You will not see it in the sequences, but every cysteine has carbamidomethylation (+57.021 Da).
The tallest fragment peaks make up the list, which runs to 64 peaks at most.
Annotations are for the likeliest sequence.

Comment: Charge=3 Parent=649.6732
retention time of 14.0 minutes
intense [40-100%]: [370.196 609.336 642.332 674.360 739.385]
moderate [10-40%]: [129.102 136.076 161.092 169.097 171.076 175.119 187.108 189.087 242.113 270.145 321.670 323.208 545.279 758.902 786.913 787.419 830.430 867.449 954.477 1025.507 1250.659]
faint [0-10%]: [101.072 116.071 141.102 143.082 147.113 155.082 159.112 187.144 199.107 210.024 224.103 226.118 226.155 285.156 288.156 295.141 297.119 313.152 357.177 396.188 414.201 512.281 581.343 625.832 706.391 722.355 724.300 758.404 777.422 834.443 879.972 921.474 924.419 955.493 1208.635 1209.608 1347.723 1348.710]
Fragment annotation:
175.119 y1
545.279 y5
642.332 y6
321.670 y6++
739.385 y7
370.196 y7++
867.449 y9
954.477 y10
1025.507 y11
1250.659 y13
625.832 y13++
1347.723 y14
674.360 y14++
758.404 y16++
786.913 y17++
830.430 y18++
879.972 y19++
189.087 b2
288.156 b3
1208.635 b14
722.355 y7-NH3
171.076 b2-H2O
270.145 b3-H2O
357.177 b4-H2O
414.201 b5-H2O
161.092 a2
141.102 internal PA-CO
155.082 internal GP
159.112 internal SV-CO
169.097 internal PA
187.108 internal SV
224.103 internal SGP-H2O
226.118 internal GPA
226.155 internal PK
242.113 internal SGP
313.152 internal SGPA
323.208 internal PPK
512.281 internal PKASGA
101.072 Imm-Q
758.902 y16++ 13C
787.419 y17++ 13C
Possible peptides: {"TSVSGPAPPKASGAPPGGQQR": 0.99}
Modifications: none; Precursor mass error: +0.4 ppm; Share of listed intensity explained: 79%; Protein: Synapsin-1 (SYN1, P17600); Position in protein: 567-587; Organism: Homo sapiens; Precursor neutral mass: 1945.998 Da

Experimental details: The biological source of the sample is Homo sapiens. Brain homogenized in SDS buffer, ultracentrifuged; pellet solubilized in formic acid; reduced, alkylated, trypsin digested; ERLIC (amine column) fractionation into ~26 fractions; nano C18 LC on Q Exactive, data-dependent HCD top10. Sample conditions: run type: fraction series; material: post-mortem brain tissue; clinical group: dementia; fraction: ERLIC fraction 06. The method of fragmentation was HCD.